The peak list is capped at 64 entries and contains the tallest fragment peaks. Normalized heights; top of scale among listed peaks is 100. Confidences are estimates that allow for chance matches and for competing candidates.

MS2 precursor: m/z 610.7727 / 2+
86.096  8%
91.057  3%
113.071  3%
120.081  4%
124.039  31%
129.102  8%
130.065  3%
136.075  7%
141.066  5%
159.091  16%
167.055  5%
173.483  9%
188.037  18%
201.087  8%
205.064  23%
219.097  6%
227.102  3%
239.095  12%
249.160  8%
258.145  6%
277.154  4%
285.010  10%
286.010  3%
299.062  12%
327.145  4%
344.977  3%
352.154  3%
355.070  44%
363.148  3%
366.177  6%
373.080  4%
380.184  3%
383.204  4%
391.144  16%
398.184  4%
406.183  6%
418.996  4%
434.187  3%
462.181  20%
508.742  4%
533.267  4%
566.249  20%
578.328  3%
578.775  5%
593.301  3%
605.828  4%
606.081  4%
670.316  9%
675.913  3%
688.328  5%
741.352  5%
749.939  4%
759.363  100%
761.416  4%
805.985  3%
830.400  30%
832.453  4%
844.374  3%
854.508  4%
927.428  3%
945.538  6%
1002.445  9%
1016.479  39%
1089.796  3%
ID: GM(+15.99)WAPERSAEA
Posterior probability: 0.99
Other contenders: -
Precursor error: +1.4 ppm
Matched intensity: 55%
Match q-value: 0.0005
Observed mass: 1219.531 Da
Order not shown by the fragments: G1-M2, P5-E6, S8-A9
Marked peaks:
759.363 y7+
1016.479 y9+
830.400 y8+
205.064 b2+
462.181 b4+
566.249 b10++
159.091 imm(W)
391.144 b3+
670.316 internal-PERSAE
1002.445 b9+
201.087 y2-H2O+
219.097 y2+
141.066 b2-CH4SO+
578.775 parent-CH4SO++
741.352 y7-H2O+
398.184 b4-CH4SO+
327.145 b3-CH4SO+
508.742 y9++
533.267 y5+
383.204 internal-PER
434.187 a4+
380.184 y7++
363.148 a3+
844.374 b7+
227.102 internal-PE

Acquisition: The sample is from Homo sapiens. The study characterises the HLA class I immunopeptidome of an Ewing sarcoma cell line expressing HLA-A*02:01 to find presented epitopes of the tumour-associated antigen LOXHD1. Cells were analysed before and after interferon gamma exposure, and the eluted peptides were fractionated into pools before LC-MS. Experimental condition: run type: fraction series; strain: SK-N-MC expressing HLA-A*02:01; material: cells; health: Ewing sarcoma; treatment: interferon gamma; dose: 100 IU/mL; time: 24 h; extract: HLA class I peptides (bb7.2 immunoprecipitation); fraction: 6. Protease digestion: not performed. Precursors were fragmented using HCD; instrument: Orbitrap Fusion.